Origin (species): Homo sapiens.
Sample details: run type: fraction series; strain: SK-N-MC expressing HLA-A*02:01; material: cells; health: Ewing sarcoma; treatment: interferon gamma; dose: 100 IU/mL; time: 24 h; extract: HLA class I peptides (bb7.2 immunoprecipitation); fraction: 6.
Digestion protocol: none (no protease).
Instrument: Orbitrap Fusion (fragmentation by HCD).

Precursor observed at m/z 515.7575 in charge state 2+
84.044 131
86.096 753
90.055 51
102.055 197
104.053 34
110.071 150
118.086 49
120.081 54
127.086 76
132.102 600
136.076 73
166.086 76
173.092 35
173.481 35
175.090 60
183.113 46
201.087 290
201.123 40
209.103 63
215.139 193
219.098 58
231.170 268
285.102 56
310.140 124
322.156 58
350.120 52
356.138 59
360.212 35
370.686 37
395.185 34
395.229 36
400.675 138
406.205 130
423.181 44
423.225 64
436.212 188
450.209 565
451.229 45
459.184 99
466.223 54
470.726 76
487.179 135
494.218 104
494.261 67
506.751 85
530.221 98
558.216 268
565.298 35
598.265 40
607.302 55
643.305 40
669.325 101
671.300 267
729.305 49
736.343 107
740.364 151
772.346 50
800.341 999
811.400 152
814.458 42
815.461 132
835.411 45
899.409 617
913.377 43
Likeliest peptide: AMM[Oxidation]HALEVL 80%; else AM[Oxidation]MHALEVL 20%
From protein: Protein enabled homolog (ENAH, Q8N8S7)
Location: 103-111
Organism: Homo sapiens
Peak identities, assuming the first: 84.044 [Imm-E-18], 86.096 [Imm-L/I], 102.055 [Imm-E], 104.053 [Imm-M], 110.071 [Imm-H], 132.102 [y1], 175.090 [a2], 209.103 [HA internal], 231.170 [y2], 285.102 [M[Oxidation]H internal], 350.120 [b3], 356.138 [M[Oxidation]HA internal], 360.212 [y3], 400.675 [b7^2], 423.181 [b4-64], 450.209 [b8^2], 451.229 [HALE internal], 459.184 [a4], 487.179 [b4], 494.218 [b5-64], 506.751 [p-18^2], 530.221 [a5], 558.216 [b5], 607.302 [b6-64], 643.305 [a6], 671.300 [b6], 736.343 [b7-64], 772.346 [a7], 800.341 [b7], 835.411 [b8-64], 899.409 [b8]